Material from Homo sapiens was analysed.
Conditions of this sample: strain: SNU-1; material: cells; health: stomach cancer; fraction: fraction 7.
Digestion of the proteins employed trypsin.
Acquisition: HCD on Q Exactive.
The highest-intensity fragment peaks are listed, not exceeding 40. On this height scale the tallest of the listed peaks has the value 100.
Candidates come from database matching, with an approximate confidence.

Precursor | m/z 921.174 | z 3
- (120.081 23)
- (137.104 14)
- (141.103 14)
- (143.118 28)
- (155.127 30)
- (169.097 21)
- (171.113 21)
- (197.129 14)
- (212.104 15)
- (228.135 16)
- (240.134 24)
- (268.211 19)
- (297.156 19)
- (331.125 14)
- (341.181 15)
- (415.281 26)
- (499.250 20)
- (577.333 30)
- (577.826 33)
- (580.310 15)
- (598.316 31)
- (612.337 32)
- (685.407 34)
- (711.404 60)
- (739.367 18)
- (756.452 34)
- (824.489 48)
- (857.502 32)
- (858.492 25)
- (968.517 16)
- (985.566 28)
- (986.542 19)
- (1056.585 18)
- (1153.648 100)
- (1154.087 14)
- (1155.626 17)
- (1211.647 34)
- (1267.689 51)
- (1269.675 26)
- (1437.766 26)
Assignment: VPAATSAIITNDGIGINPAQTAGNVFLK(+8)
Probability correct: 0.99
Mods: a heavy SILAC label on K28; Theoretical neutral mass: 2760.4901 Da; Share of listed intensity explained: 75%; Bond coverage: 14 of 27; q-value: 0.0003; Source protein: Ubiquitin-fold modifier 1 (UFM1, P61960); Location: 42-69; Neutral mass: 2760.500 Da; Stretches of unproven order: V1-P2, A3-A7, T10-I16, G23-V25
Peaks accounted for:
m/z 155.127: y(1)
m/z 268.211: y(2)
m/z 415.281: y(3)
m/z 685.407: y(6)
m/z 756.452: y(7)
m/z 857.502: y(8)
m/z 985.566: y(9)
m/z 1056.585: y(10)
m/z 1153.648: y(11)
m/z 577.333: y(11)(2+)
m/z 1267.689: y(12)
m/z 197.129: b(2)
m/z 598.316: b(7)
m/z 711.404: b(8)
m/z 824.489: b(9)
m/z 580.310: b(7)-H2O
m/z 141.103: PA-CO internal
m/z 143.118: GI-CO internal
m/z 169.097: PA internal
m/z 171.113: GI internal
m/z 212.104: NP internal
m/z 228.135: IN internal
m/z 240.134: PAA internal
m/z 297.156: PAQ internal
m/z 331.125: TND internal
m/z 341.181: PAAT internal
m/z 499.250: PAATSA internal
m/z 120.081: F immonium